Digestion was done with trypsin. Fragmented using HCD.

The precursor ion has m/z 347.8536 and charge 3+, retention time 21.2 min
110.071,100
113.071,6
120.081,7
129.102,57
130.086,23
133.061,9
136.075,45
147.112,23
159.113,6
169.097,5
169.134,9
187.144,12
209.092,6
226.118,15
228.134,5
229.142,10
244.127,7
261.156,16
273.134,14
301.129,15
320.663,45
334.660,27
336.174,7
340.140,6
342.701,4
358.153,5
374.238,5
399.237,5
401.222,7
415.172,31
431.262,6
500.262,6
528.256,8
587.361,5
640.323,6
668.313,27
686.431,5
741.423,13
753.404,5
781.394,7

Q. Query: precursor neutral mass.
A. Neutral mass = 3 × (m/z − 1.00728) = 1040.539 Da.

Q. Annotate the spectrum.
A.
m/z 147.112: y1
m/z 261.156: y2
m/z 374.238: y3
m/z 431.262: y4
m/z 342.701: y7 2+
m/z 741.423: y8
m/z 301.129: b2
m/z 358.153: b3
m/z 415.172: b4
m/z 528.256: b5
m/z 668.313: b7
m/z 334.660: b7 2+
m/z 781.394: b8
m/z 129.102: y1-H2O
m/z 130.086: y1-NH3
m/z 244.127: y2-NH3
m/z 340.140: b3-H2O
m/z 273.134: a2
m/z 500.262: a5
m/z 640.323: a7
m/z 753.404: a8
m/z 228.134: internal-LN
m/z 110.071: immonium H
m/z 136.075: immonium Y

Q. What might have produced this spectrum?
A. HYGGLT(-h2o)GLNK [0.90]

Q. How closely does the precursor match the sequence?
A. The computed m/z is 347.8541; the error is therefore -1.3 ppm.

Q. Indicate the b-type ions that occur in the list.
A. b2, b3, b4, b5, b7 and b8.

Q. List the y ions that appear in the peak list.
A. y1, y2, y3, y4, y7 and y8.